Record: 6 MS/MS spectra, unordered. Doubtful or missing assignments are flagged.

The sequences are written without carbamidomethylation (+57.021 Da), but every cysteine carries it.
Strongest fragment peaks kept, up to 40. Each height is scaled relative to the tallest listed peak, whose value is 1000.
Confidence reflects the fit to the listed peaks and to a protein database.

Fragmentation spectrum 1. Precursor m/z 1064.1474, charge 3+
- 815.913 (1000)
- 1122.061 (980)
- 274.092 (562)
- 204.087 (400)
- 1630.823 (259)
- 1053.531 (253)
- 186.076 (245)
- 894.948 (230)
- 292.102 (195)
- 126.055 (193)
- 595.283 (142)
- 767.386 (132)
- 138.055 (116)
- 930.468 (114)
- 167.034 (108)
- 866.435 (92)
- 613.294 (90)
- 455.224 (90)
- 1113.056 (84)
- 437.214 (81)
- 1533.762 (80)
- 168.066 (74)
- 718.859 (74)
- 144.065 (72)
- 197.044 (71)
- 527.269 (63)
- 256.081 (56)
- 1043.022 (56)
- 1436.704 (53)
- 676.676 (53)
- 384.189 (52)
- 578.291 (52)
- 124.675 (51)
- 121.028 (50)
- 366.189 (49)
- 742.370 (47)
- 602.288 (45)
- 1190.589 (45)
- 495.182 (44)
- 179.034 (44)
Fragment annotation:
ox HexNAc fragment	138.055
ox HexNAc fragment	144.065
ox HexNAc-2H2O	168.066
ox HexNAc-H2O	186.076
ox HexNAc	204.087
ox NeuAc-H2O	274.092
ox NeuAc	292.102
b5	384.189
b6-H2O	437.214
b6	455.224
y9++	527.269
internal PPPQSA	578.291
b8-H2O	595.283
y5	602.288
b8	613.294
y20+++	676.676
y13++	718.859
y14++	767.386
y15++	815.913
y16++	866.435
y17++	894.948
y18++	930.468
y21++	1043.022
y9	1053.531
Y0++	1122.061
b14	1190.589
y13	1436.704
y14	1533.762
y15	1630.823
Top hit: ASGPAAGTPPPQSAPPKENPSER + O-linked sugar of composition HexNAc1Hex1NeuAc2 (+947.323 Da) (site open), probable, 90%

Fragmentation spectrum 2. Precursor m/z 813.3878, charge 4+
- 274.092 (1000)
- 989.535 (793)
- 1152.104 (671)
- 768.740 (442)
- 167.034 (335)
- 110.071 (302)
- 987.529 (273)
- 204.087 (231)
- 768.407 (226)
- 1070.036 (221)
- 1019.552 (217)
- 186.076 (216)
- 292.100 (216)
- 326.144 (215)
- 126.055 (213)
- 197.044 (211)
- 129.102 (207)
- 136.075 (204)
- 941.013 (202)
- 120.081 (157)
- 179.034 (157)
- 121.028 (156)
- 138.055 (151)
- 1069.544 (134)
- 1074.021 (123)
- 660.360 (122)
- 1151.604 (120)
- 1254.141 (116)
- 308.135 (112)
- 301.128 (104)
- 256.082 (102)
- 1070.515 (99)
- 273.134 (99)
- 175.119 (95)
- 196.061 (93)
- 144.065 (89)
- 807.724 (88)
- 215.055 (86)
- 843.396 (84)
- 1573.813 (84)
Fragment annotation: -
Top hit: no confident match

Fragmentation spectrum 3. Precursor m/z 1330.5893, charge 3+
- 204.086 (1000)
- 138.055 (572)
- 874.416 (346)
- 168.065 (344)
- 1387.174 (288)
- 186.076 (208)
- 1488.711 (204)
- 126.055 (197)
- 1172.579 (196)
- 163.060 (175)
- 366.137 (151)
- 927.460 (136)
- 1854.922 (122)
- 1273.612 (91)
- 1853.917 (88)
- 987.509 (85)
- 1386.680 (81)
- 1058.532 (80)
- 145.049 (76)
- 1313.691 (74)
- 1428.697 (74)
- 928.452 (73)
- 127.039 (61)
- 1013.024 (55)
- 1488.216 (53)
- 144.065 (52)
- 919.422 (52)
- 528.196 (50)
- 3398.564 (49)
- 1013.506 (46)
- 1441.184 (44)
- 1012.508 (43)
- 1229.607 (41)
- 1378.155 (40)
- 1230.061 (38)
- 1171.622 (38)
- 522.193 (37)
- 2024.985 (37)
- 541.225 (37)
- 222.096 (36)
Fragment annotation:
ox HexNAc fragment	138.055
ox HexNAc fragment	144.065
ox HexNAc-2H2O	168.065
ox HexNAc-H2O	186.076
ox HexNAc	204.086
ox HexHexNAc	366.137
ox Hex2HexNAc	528.196
internal PDNVD	541.225
y8	874.416
b9	919.422
y18++	927.460
y9	987.509
y20++	1012.508
y10	1058.532
y11	1171.622
y24++	1229.607
y13	1313.691
Y0++	1386.680
Y0++ 13C	1387.174
y14	1428.697
Y1++	1488.216
Y1++ 13C	1488.711
y18	1853.917
y18 13C	1854.922
Top hit: N(+1216.42)ISDGFDGIPDNVDAALALPAHSYSGR picked at isotope +1, probable, 90%

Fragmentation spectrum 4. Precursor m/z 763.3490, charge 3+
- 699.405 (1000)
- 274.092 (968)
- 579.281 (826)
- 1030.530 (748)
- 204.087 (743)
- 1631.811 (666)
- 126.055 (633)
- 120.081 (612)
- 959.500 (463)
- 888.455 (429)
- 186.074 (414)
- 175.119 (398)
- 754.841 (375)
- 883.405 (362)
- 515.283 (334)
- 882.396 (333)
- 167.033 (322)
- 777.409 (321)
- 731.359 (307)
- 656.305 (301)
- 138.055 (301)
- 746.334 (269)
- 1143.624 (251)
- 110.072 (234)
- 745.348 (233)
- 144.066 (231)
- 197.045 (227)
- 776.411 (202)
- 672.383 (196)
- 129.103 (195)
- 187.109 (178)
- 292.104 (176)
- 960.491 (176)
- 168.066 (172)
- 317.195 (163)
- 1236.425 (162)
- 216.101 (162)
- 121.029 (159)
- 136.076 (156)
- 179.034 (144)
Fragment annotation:
ox HexNAc fragment	138.055
ox HexNAc fragment	144.066
ox HexNAc-2H2O	168.066
y1	175.119
ox HexNAc-H2O	186.074
ox HexNAc	204.087
ox NeuAc-H2O	274.092
ox NeuAc	292.104
y3	317.195
y6	672.383
y8	888.455
y9	959.500
y10	1030.530
y11	1143.624
Y0	1631.811
Top hit: GQDSTIAASEQQVAAR and O-linked sugar of composition HexNAc1Hex1NeuAc1 (+656.228 Da), position not fixed by the fragments, probable, 90%

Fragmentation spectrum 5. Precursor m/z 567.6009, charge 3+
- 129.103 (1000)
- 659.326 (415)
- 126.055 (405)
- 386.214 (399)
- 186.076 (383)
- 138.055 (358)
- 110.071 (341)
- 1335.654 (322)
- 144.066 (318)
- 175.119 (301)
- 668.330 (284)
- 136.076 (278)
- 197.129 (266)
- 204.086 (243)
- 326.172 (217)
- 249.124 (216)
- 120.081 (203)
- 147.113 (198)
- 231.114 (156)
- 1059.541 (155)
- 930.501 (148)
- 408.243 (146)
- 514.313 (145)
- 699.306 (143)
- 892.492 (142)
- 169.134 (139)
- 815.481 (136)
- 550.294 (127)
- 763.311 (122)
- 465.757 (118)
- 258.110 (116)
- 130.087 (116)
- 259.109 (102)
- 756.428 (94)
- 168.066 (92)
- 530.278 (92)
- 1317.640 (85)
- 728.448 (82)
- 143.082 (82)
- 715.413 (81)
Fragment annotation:
immonium F	120.081
ox HexNAc fragment	138.055
ox HexNAc fragment	144.066
ox HexNAc-2H2O	168.066
y1	175.119
ox HexNAc-H2O	186.076
ox HexNAc	204.086
a2	249.124
b2-H2O	259.109
y3	386.214
y7++	408.243
y8++	465.757
y4	514.313
y9++	530.278
Y0++	668.330
y6	728.448
y7	815.481
y8	930.501
y9	1059.541
Y0	1335.654
Top hit: EFEDSTLKPNR, carrying O-linked sugar of composition HexNAc1Hex1 (+365.132 Da) at an undetermined site, probable, 90%

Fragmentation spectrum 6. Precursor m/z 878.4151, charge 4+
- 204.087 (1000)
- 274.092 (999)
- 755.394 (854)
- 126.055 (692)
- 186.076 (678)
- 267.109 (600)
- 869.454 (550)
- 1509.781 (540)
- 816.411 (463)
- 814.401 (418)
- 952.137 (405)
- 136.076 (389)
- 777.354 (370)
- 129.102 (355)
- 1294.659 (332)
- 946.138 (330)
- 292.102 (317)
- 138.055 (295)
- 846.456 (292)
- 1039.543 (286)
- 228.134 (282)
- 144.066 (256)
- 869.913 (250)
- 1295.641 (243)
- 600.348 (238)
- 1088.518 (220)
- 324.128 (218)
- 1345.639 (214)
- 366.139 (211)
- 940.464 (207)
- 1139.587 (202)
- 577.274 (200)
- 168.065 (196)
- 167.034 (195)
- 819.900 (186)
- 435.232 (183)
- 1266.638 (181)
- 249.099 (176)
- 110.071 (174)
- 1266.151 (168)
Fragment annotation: -
Top hit: no reliable match

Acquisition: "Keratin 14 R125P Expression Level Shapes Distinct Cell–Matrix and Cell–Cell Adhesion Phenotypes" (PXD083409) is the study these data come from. Source organism: Homo sapiens. Recorded for this sample: material: integrin adhesion complexes from keratinocytes; time: 72 h culture; extract: DTBP-crosslinked integrin adhesion complex isolation, in-gel trypsin digestion. The proteins underwent trypsin digestion. Instrument used: Q Exactive HF.